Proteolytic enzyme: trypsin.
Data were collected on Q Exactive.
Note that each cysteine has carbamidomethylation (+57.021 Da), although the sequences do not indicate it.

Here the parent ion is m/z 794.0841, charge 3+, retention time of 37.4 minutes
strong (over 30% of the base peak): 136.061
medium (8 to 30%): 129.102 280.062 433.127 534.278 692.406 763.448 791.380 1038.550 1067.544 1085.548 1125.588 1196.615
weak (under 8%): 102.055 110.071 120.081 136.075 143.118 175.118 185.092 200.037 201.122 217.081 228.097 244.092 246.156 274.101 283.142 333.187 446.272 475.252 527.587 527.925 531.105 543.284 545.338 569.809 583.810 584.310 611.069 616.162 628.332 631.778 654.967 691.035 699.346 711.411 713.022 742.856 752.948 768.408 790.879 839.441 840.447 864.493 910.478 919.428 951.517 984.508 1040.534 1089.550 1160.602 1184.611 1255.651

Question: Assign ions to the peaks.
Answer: 1196.615 [y_12], 1125.588 [y_11], 692.406 [y_6], 534.278 [b_10-H2O^2], 1085.548 [b_10], 1067.544 [b_10-H2O], 763.448 [y_7], 1038.550 [y_10], 840.447 [b_7], 864.493 [y_8], 333.187 [y_3], 175.118 [y_1], 951.517 [y_9], 120.081 [b_2-NH3^2], 446.272 [y_4], 1184.611 [b_11], 102.055 [imm E], 584.310 [b_11-NH3^2], 545.338 [y_5], 543.284 [b_10^2], 583.810 [b_11-H2O^2], 274.101 [internal ESG], 246.156 [y_2], 984.508 [b_9], 1255.651 [b_12], 628.332 [b_12^2], 910.478 [b_8-NH3], 711.411 [b_6]

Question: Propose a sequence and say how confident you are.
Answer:
- VRIEVNESGTVASSSTAFVISAR - 0.99

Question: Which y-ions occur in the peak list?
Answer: y1, y2, y3, y4, y5, y6, y7, y8, y9, y10, y11 and y12.

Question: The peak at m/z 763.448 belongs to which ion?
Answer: The peak at m/z 763.448 is y_7: the last 7 residues (AFVISAR), charge 1+.

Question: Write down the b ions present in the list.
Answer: b6, b7, b9, b10, b11 and b12.